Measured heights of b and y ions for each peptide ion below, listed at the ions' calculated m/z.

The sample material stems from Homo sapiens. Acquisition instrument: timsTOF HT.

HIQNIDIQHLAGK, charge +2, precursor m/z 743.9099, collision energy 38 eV
  1349.754|29 = y12
  1236.670|25 = y11
  1108.611|42 = y10
  1099.564|41 = b9
  994.568|65 = y9
  962.505|37 = b8
  881.484|34 = y8
  834.447|47 = b7
  766.457|71 = y7
  721.363|53 = b6
  653.373|25 = y6
  606.336|40 = b5
  525.314|100 = y5
  493.252|55 = b4
  388.255|32 = y4
  379.209|59 = b3
  275.171|66 = y3
  251.150|61 = b2

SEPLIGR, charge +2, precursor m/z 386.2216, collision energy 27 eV
  684.404|10 = y6
  555.361|100 = y5
  458.309|79 = y4
  345.224|42 = y3
  314.135|11 = b3
  232.140|33 = y2
  217.082|12 = b2

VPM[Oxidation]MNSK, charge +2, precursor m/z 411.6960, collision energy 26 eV
  723.316|100 = y6
  626.264|62 = y5
  479.228|10 = y4
  475.204|8 = b4
  348.188|9 = y3
  234.145|16 = y2

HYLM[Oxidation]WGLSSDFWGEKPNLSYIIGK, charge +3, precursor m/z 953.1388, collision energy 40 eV
  1327.641|66 = b22^2
  1279.143|34 = y22^2
  1271.099|64 = b21^2
  1206.525|26 = b10
  1149.084|28 = y20^2
  1004.578|33 = y9
  917.434|19 = b7
  680.398|19 = y6
  603.766|44 = b10^2
  561.249|47 = b4
  317.218|64 = y3
  301.130|100 = b2